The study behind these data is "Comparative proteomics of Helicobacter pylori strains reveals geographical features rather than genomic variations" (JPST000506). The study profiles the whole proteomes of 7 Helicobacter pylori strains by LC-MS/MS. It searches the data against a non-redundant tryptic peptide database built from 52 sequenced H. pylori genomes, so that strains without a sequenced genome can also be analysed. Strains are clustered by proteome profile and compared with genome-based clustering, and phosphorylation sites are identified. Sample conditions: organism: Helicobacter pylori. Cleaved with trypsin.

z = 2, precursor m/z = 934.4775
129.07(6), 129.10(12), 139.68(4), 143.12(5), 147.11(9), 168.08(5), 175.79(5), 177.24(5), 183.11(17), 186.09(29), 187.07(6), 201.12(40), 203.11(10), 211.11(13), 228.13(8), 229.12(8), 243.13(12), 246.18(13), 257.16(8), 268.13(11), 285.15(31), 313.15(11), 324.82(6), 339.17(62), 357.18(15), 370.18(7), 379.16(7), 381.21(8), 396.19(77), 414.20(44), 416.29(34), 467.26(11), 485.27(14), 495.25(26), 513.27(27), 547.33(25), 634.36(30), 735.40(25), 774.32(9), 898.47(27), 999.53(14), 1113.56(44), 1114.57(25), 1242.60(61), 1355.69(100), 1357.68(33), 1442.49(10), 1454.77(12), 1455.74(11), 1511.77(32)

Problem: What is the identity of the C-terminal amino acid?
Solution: Lysine [K].

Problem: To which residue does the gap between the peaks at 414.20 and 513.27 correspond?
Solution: The gap equals 99.07 and corresponds to valine (V), which has a residue mass of 99.07.

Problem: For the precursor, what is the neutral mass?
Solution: From (m/z − 1.00728) × 2 we get 1866.940 Da.

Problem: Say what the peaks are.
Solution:
147.11  y1 +K
246.18  y2 +V
416.29  y4 +GI
547.33  y5 +M
634.36  y6 +S
735.40  y7 +T
898.47  y8 +Y
1113.56  y10 +NT
1242.60  y11 +E
1355.69  y12 +L
1454.77  y13 +V
1511.77  y14 +G
229.12  b2 +EV
357.18  b3 +Q
414.20  b4 +G
513.27  b5 +V
129.10  y1-H2O
211.11  b2-H2O
339.17  b3-H2O
396.19  b4-H2O
495.25  b5-H2O
201.12  a2
485.27  a5
186.09  int QG
228.13  int VQ
243.13  int LE
285.15  int VQG
379.16  int NTY

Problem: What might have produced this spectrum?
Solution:
1) EVQGVLENTYTSMGIVK, very high

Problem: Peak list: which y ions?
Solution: y1, y2, y4, y5, y6, y7, y8, y10, y11, y12, y13 and y14.

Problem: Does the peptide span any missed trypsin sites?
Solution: None present.

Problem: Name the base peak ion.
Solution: m/z 1355.69, ion y12, the last 12 residues (LENTYTSMGIVK), charge 1+.

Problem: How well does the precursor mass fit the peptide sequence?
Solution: Referenced to the computed m/z of 934.4771, the error is +0.4 ppm.